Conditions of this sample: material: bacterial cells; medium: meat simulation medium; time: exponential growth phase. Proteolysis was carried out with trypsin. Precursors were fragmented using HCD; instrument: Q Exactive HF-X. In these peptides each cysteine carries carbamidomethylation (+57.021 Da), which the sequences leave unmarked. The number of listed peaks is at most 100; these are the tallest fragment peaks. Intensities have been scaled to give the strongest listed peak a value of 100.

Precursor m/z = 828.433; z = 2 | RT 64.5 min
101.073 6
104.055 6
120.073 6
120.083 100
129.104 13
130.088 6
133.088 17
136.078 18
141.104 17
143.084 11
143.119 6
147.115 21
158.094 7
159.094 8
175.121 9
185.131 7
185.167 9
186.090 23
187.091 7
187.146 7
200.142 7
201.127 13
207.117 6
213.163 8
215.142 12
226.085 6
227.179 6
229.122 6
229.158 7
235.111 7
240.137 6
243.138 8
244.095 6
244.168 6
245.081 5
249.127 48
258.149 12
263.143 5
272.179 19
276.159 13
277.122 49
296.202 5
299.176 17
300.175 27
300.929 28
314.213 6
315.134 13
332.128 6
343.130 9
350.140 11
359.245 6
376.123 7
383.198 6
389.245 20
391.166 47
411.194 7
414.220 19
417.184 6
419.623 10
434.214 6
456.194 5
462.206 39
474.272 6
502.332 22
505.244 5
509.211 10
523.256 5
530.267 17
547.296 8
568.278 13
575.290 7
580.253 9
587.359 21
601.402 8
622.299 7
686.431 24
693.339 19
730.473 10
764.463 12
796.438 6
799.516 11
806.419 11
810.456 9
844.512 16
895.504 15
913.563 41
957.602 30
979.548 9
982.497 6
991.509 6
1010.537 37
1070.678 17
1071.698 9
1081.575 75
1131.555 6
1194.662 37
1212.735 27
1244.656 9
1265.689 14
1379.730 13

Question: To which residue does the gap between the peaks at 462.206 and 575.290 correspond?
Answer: gap=113.084; residue=leucine or isoleucine (L/I); residue mass=113.084

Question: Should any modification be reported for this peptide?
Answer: No.

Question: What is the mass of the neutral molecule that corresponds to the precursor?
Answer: 1654.851 Da, from (m/z − 1.00728) × 2.

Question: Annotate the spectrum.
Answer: 147.115 y1 +K; 276.159 y2 +E; 389.245 y3 +I; 502.332 y4 +L; 601.402 y5 +V; 764.463 y6 +Y; 895.504 y7 +M; 1010.537 y8 +D; 1081.575 y9 +A; 1194.662 y10 +L; 1265.689 y11 +A; 1379.730 y12 +N; 277.122 b2 +FE; 391.166 b3 +N; 462.206 b4 +A; 575.290 b5 +L; 129.104 y1-H2O; 130.088 y1-NH3; 258.149 y2-H2O; 249.127 a2; 547.296 a5; 158.094 int NA-CO; 185.131 int AL; 185.167 int VL-CO; 186.090 int NA; 213.163 int VL; 215.142 int IE-CO; 226.085 int EN-H2O; 227.179 int LI; 243.138 int IE; 244.095 int EN; 263.143 int YV; 299.176 int NAL; 315.134 int ENA; 509.211 int DMYV; 104.055 immonium M; 120.083 immonium F; 136.078 immonium Y

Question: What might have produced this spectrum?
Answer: FENALADMYVLIEK
Posterior probability: 99%